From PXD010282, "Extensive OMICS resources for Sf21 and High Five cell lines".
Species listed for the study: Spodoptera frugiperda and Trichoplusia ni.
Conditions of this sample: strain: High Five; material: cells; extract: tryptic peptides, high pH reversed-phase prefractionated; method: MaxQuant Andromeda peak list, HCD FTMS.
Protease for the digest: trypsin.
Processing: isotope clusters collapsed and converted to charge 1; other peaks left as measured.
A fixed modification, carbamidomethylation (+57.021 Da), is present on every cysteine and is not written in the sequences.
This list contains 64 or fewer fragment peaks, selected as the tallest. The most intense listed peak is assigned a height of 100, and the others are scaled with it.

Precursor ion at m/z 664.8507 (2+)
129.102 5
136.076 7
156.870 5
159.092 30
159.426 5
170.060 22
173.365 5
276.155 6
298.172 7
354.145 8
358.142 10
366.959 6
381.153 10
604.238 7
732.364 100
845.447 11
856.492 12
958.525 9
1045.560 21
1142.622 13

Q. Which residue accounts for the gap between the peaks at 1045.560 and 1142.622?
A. They sit 97.062 apart, and that matches proline (P) (residue mass 97.053).

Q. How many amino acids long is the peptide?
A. The peptide is 11 residues long.

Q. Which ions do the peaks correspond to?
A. 732.364 y6 | 159.092 imm W | 1045.560 y9 | 1142.622 y10 | 845.447 y7 | 358.142 int. PEM | 958.525 y8 | 276.155 y2 | 129.102 y1-H2O

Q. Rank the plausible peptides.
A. WPSLIPEMVEK
Reliability: 0.99
Also possible: none

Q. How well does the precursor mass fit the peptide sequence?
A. With a calculated m/z of 664.8496, the error comes to +1.7 ppm.

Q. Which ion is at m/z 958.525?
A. Identity of m/z 958.525: y8 - the last 8 residues (LIPEMVEK), charge 1+.

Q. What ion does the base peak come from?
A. The signal at m/z 732.364 corresponds to y6, namely the last 6 residues (PEMVEK), charge 1+.

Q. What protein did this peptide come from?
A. Exportin-2 (LOC118277549, A0A9R0EWW2, Spodoptera frugiperda), residues 128 to 138 (shared; other genes: 2).